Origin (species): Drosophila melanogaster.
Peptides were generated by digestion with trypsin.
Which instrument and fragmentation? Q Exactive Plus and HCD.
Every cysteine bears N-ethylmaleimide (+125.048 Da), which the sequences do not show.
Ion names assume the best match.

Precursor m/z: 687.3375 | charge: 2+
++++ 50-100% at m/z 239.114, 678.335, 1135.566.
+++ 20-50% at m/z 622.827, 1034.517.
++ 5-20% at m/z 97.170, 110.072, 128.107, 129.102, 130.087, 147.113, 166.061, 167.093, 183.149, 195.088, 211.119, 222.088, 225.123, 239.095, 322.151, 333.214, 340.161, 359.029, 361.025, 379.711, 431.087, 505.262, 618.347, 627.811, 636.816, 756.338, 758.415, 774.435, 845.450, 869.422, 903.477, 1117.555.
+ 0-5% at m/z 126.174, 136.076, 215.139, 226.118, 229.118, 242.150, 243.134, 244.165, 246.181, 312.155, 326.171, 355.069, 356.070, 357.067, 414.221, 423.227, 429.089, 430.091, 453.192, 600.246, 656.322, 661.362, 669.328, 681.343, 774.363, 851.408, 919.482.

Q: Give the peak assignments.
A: 147.113 y1+ +K; 246.181 y2+ +V; 333.214 y3+ +S; 505.262 y5+ +GD; 618.347 y6+ +I; 774.435 y8+ +GV; 903.477 y9+ +E; 1034.517 y10+ +M; 1135.566 y11+ +T; 636.816 y12++ +H; 239.114 b2+ +TH; 340.161 b3+ +T; 600.246 b5+ +ME; 756.338 b7+ +GV; 869.422 b8+ +I; 129.102 y1-H2O+; 130.087 y1-NH3+; 1117.555 y11-H2O+; 627.811 y12-H2O++; 322.151 b3-H2O+; 453.192 b4-H2O+; 851.408 b8-H2O+; 211.119 a2+; 678.335 precursor-H2O++; 110.072 immonium H

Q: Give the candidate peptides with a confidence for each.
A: THTMEGVIGDSVK
Conf.: firm